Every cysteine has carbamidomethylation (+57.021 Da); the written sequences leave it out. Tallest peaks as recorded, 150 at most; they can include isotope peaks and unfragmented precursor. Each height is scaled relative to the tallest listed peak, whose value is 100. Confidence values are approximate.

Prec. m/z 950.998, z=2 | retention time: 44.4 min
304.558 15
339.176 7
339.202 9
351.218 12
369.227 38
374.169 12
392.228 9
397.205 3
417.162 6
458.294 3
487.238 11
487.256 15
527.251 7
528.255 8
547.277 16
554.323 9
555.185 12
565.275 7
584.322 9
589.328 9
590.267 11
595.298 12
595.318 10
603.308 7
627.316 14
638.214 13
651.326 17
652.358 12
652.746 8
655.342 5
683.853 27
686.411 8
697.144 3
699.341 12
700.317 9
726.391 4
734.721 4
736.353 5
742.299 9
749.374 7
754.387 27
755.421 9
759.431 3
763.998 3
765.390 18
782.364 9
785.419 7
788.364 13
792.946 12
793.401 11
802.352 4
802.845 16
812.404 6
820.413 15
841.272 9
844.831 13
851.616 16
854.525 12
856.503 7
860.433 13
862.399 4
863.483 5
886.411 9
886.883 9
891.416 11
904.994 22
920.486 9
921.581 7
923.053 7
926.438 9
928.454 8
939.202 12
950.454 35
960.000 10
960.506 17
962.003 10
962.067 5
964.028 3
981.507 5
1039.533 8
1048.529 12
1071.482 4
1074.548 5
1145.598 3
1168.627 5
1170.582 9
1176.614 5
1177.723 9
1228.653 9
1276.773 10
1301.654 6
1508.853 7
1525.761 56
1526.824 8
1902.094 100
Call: VYLPEFLIDGGEQAPPR
P(correct): 0.90
Not ruled out: none
PTMs: none | Elemental formula: C88H133N21O26 | Intensity explained: 16% | Protein match: histidine kinase (CCNA_03436, A0A0H3CBK8) | Position in protein: 127-143 | Precursor neutral mass: 1899.981 Da | Order not shown by the fragments: V1-L3, P4-F6, D9-G10, G11-A14, P15-R17
Peaks accounted for: y3+ (369.227), y7+ (754.387), y9+ (926.438), y10+ (1039.533), y14+ (1525.761), b6+ (749.374), y3-H2O+ (351.218), y8-H2O+ (793.401), y8-H2O++ (397.205), b5-H2O+ (584.322)

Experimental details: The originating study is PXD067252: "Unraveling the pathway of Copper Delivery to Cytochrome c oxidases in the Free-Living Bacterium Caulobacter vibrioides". The sample was obtained from Caulobacter vibrioides NA1000. Recorded for this sample: strain: NA1000; material: whole cells. Proteolysis: trypsin. The mass spectrometer was timsTOF Pro.